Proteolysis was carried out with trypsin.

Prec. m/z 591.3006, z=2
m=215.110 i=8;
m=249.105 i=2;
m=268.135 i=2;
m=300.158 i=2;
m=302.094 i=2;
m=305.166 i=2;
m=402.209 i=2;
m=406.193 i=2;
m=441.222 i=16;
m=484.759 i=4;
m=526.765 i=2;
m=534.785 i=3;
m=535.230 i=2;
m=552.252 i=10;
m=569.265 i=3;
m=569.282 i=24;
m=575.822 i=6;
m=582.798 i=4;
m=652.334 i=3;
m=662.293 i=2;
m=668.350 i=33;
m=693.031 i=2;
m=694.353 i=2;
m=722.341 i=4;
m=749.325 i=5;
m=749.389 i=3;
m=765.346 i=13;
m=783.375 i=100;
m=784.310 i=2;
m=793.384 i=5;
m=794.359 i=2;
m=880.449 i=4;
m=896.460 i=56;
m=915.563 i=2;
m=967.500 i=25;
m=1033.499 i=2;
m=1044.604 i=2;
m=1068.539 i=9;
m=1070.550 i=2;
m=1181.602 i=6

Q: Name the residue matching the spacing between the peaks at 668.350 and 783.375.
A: Taking the difference yields 115.025, in agreement with aspartate (D), residue mass 115.027.

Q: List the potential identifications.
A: [Acetyl]-ATALDVQHER (prob. 0.99)

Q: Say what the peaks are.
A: {"y3": 441.22, "y4": 569.28, "y5": 668.35, "y6": 783.38, "y7": 896.46, "y8": 967.50, "y9": 1068.54, "y9++": 534.79, "y4-NH3": 552.25, "prec": 1181.60, "internal ALD": 300.16}

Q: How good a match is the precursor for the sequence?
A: Error +2.5 ppm vs. calculated m/z 591.2991.

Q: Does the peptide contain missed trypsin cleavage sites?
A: There are none.